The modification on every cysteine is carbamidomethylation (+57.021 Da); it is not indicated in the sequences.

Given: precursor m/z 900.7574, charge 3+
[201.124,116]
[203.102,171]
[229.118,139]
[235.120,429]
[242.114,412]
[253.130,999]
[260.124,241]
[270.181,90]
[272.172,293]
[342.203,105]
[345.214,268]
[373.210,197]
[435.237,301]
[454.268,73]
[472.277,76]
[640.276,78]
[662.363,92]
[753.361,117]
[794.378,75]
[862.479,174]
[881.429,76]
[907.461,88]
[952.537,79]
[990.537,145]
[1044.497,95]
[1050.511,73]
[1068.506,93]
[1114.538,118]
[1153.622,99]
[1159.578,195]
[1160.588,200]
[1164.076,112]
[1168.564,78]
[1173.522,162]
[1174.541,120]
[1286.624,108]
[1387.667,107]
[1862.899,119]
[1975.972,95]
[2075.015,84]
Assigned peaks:
* 435.24 = y3 +PYR
* 662.36 = y5 +NI
* 862.48 = y7 +SL
* 990.54 = y8 +Q
* 640.28 = b5
* 753.36 = b6 +I
* 1173.52 = b19-NH3++
Proposed sequence: IHEEMIQTCEEFYQSLNIPYR
Reliability: 0.90
Modifications: only the fixed ones | Formula: C119H178N30O38S2 | Monoisotopic mass: 2699.2360 Da

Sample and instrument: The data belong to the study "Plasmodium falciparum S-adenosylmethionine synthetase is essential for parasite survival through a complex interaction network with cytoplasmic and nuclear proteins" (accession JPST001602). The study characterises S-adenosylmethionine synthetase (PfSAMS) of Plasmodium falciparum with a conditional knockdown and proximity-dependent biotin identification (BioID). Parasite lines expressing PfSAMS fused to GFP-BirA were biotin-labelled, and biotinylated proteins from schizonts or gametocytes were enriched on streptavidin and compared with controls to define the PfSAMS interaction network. The sample: organism: Plasmodium falciparum; strain: NF54; extract: streptavidin pull-down of biotinylated proteins; method: nanoLC-MS/MS Orbitrap Exploris 480 DDA positive mode. Proteins were proteolysed with trypsin. Precursors were fragmented using HCD.